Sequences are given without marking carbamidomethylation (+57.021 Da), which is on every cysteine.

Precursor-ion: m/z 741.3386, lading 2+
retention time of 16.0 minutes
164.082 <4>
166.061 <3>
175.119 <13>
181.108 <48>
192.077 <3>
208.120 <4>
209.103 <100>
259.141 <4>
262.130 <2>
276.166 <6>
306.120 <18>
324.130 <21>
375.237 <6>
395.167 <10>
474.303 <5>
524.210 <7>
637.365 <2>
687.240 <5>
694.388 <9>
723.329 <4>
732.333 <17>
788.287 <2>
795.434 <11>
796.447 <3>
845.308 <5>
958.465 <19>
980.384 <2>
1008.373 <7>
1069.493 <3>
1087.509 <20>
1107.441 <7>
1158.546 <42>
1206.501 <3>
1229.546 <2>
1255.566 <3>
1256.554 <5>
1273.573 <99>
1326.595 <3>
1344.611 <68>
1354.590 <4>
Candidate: HADAEM(+31.99)TGYVVTR (0.90)
Mods: dioxidation on M6
Calculated monoisotopic mass: 1480.6616 Da
Precursor mass error: +0.7 ppm
Matched intensity: 95%
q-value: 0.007
From protein: Mitogen-activated protein kinase 13 (MAPK13, O15264)
Residues: 174-186
Neutral mass: 1480.663 Da
What each peak is: y1 = 175.119, a2 = 181.108, b2 = 209.103, y2-17 = 259.141, y2 = 276.166, b3-18 = 306.120, b3 = 324.130, y3 = 375.237, b4 = 395.167, y4 = 474.303, b5 = 524.210, y5 = 637.365, b6 = 687.240, y6 = 694.388, precursor-18^2+ = 732.333, b7 = 788.287, y7 = 795.434, b8 = 845.308, y8 = 958.465, a9 = 980.384, b9 = 1008.373, y9-18 = 1069.493, y9 = 1087.509, b10 = 1107.441, y10 = 1158.546, b11 = 1206.501, y11-18 = 1255.566, y11-17 = 1256.554, y11 = 1273.573, y12-18 = 1326.595, y12 = 1344.611

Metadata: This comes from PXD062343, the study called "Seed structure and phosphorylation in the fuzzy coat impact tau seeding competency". The sample originates from Homo sapiens. In vitro kinase reaction (2.5 h, 30 °C); SDS-PAGE band excised, reduced, alkylated, in-gel trypsin digest; nano C18 LC (30 min gradient) on Orbitrap Exploris 480, DDA with HCD; phosphosite search with Proteome Discoverer. Recorded for this sample: treatment: SAPK4 (MAPK13) kinase. Proteins were proteolysed with trypsin. Which instrument and fragmentation? Orbitrap Exploris 480 and HCD.